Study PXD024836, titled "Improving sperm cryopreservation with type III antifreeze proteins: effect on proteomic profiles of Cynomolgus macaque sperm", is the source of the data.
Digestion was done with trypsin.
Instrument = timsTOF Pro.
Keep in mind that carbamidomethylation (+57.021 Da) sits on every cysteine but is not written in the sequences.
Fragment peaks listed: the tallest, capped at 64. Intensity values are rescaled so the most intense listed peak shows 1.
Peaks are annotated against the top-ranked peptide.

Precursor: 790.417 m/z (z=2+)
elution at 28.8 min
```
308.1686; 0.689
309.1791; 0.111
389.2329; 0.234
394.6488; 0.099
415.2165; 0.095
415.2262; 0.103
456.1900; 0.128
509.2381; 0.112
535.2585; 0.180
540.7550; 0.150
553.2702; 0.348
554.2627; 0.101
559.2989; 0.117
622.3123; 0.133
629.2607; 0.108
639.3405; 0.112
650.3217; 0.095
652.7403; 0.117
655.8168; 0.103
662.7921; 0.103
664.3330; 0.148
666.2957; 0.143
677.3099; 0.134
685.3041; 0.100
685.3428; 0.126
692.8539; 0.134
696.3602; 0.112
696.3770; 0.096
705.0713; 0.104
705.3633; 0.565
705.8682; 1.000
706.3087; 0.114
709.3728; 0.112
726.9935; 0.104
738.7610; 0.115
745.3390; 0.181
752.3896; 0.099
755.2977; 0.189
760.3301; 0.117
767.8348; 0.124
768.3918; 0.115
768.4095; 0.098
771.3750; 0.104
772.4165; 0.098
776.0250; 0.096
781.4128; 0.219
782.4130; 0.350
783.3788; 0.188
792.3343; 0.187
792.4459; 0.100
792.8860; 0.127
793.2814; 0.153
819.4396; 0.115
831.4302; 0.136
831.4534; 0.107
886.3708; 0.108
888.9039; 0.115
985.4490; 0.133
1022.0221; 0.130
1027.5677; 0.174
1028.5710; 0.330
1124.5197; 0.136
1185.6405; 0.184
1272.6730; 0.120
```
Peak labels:
- 389.2329: y3
- 831.4534: y7
- 1027.5677: y9
- 1185.6405: y11
- 1272.6730: y12
- 705.3633: y13(2+)
- 308.1686: b3
- 553.2702: b6
- 650.3217: b7
- 696.3602: y13-H2O(2+)
- 535.2585: b6-H2O
- 781.4128: prec-H2O(2+)
- 639.3405: int. PVTNNL
First choice: AVHSGTPVTNNLLEK
Chance of being right: 99%
Next best: n/a
Modifications: none; Chemical formula: C68H114N20O23; Theoretical neutral mass: 1578.8366 Da; Intensity explained: 29%; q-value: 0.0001; Observed mass: 1578.819 Da; Order not fixed by the main ion series: A1-V2, G5-T6, T9-L12, L13-K15